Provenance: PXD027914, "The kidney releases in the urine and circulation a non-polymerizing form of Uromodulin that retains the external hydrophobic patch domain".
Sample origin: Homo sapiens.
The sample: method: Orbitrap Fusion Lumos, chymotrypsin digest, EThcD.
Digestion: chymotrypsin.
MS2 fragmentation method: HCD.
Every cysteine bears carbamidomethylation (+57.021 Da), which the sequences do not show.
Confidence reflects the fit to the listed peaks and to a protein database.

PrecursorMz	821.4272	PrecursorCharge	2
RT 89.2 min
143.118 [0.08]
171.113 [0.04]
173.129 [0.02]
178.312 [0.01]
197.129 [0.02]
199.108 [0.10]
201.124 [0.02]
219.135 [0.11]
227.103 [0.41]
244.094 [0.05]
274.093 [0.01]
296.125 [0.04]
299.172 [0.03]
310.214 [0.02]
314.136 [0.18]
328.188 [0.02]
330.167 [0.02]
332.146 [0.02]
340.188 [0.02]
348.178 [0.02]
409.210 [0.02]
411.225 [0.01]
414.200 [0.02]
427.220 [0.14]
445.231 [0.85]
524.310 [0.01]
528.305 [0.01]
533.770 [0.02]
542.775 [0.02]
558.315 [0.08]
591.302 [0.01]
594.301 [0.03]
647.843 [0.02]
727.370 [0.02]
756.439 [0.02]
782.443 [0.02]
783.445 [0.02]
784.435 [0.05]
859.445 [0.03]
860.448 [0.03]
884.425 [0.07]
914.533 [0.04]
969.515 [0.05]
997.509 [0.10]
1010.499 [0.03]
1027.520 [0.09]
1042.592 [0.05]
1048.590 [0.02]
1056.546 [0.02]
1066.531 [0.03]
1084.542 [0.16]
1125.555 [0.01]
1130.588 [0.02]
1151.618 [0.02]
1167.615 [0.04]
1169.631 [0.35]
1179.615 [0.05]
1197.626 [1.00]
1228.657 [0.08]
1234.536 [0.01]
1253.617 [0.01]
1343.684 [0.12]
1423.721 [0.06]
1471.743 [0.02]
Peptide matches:
1. GIQDGEQRISLPESL: very high
Mods: none; Molecular formula: C69H116N20O26; Monoisotopic mass: 1640.8370 Da; Error: +1.8 ppm; Species: Homo sapiens; Neutral mass: 1640.840 Da; Residues whose order the peaks leave open: G1-I2, G5-E6, S14-L15
What each peak is:
143.118 [0.08] a(2)+
171.113 [0.04] b(2)+
173.129 [0.02] ?
178.312 [0.01] ?
197.129 [0.02] ?
199.108 [0.10] internal-PE-CO
201.124 [0.02] y(2)-H2O+
219.135 [0.11] y(2)+
227.103 [0.41] internal-PE
244.094 [0.05] internal-QD
274.093 [0.01] ?
296.125 [0.04] internal-PES-H2O
299.172 [0.03] b(3)+
310.214 [0.02] ?
314.136 [0.18] internal-PES
328.188 [0.02] ?
330.167 [0.02] y(3)-H2O+
332.146 [0.02] ?
340.188 [0.02] internal-LPE
348.178 [0.02] y(3)+
409.210 [0.02] ?
411.225 [0.01] ?
414.200 [0.02] b(4)+
427.220 [0.14] y(4)-H2O+
445.231 [0.85] y(4)+
524.310 [0.01] ?
528.305 [0.01] ?
533.770 [0.02] b(10)-H2O++
542.775 [0.02] b(10)++
558.315 [0.08] y(5)+
591.302 [0.01] ?
594.301 [0.03] ?
647.843 [0.02] b(12)++
727.370 [0.02] y(13)-H2O++
756.439 [0.02] ?
782.443 [0.02] ?
783.445 [0.02] ?
784.435 [0.05] ?
859.445 [0.03] ?
860.448 [0.03] ?
884.425 [0.07] b(8)+
914.533 [0.04] y(8)+
969.515 [0.05] a(9)+
997.509 [0.10] b(9)+
1010.499 [0.03] ?
1027.520 [0.09] ?
1042.592 [0.05] y(9)+
1048.590 [0.02] ?
1056.546 [0.02] a(10)+
1066.531 [0.03] b(10)-H2O+
1084.542 [0.16] b(10)+
1125.555 [0.01] ?
1130.588 [0.02] ?
1151.618 [0.02] ?
1167.615 [0.04] ?
1169.631 [0.35] a(11)+
1179.615 [0.05] b(11)-H2O+
1197.626 [1.00] b(11)+
1228.657 [0.08] y(11)+
1234.536 [0.01] ?
1253.617 [0.01] ?
1343.684 [0.12] y(12)+
1423.721 [0.06] b(13)+
1471.743 [0.02] y(13)+